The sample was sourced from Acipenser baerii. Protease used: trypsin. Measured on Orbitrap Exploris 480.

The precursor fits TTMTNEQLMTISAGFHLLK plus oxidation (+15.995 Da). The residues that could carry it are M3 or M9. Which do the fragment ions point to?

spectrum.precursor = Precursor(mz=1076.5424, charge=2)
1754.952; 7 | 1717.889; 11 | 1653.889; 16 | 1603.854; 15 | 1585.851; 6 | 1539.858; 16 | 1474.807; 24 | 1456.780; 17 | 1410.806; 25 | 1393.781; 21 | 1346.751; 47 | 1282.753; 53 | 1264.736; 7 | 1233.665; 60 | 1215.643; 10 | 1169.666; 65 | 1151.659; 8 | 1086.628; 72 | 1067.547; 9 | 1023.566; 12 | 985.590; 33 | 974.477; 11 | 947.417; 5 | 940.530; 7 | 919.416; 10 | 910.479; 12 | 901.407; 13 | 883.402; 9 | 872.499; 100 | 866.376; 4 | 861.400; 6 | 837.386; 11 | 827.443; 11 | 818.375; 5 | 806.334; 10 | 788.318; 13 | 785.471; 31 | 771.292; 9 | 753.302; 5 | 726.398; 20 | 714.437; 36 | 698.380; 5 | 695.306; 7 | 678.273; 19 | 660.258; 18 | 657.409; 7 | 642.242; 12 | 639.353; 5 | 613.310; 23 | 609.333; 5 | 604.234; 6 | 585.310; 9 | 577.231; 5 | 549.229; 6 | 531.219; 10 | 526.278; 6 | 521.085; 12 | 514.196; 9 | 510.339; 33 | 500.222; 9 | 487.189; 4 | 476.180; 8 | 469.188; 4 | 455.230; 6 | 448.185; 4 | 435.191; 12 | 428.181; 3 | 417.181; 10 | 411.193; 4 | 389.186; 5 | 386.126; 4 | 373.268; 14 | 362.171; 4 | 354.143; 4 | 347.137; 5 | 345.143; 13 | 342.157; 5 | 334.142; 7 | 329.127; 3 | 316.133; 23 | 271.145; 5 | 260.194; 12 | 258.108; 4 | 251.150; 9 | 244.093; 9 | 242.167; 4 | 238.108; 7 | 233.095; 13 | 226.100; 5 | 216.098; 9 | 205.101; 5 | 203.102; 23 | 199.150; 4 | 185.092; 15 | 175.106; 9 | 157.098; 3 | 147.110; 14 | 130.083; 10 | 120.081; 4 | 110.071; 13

The modification resides on M9; written in full, TTMTNEQLM(ox)TISAGFHLLK. y11 at 1233.665, y12 at 1346.751 and y13 at 1474.807 will fit M9 but will not fit M3.

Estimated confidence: very high
Assigned peaks:
110.071,H immonium
120.081,F immonium
147.110,y1
175.106,a2
185.092,b2-H2O
203.102,b2
205.101,int(TM-CO)
216.098,int(TN)
233.095,int(TM)
244.093,int(NE)
251.150,int(HL)
258.108,int(EQ)
260.194,y2
316.133,b3-H2O
329.127,int(MTN-H2O)
334.142,b3
342.157,int(GFH)
345.143,int(TNE)
347.137,int(MTN)
389.186,int(QLM(ox))
417.181,b4-H2O
435.191,b4
448.185,int(TMTN)
476.180,int(MTNE)
510.339,y4
531.219,b5-H2O
549.229,b5
657.409,y5
660.258,b6-H2O
678.273,b6
714.437,y6
785.471,y7
788.318,b7-H2O
806.334,b7
872.499,y8
901.407,b8-H2O
919.416,b8
985.590,y9
1067.547,precursor-H2O++
1086.628,y10
1169.666,y11-CH4SO
1215.643,y11-H2O
1233.665,y11
1282.753,y12-CH4SO
1346.751,y12
1410.806,y13-CH4SO
1456.780,y13-H2O
1474.807,y13
1539.858,y14-CH4SO
1585.851,y14-H2O
1603.854,y14
1653.889,y15-CH4SO
1717.889,y15
1754.952,y16-CH4SO